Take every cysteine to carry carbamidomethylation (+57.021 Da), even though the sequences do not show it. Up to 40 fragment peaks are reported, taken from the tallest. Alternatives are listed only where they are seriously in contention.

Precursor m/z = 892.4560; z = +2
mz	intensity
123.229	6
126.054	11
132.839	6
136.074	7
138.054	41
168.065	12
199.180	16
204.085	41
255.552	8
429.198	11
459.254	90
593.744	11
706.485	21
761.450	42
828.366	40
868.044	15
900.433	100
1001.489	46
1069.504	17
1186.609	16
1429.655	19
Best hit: LIQDEALTPQTDPNTK (confidence 0.90)
Modified residues: none
Monoisotopic mass: 1782.9000 Da
Mass error: -1.4 ppm
Intensity explained: 49%
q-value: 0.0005
Residues whose order the peaks leave open: L1-Q3, D4-L7, P9-D12, P13-K16
What each peak is: [(199.180, "a2"), (429.198, "internal DEAL"), (459.254, "y4"), (900.433, "y8"), (1001.489, "y9"), (1429.655, "y13")]

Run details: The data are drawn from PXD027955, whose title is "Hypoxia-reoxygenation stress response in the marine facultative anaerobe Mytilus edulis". Sample source (organism): Mytilus edulis. Recorded for this sample: material: digestive gland mitochondria; extract: phosphoprotein enrichment; treatment: normoxic control. Proteins were digested with trypsin. The instrument used was Q Exactive.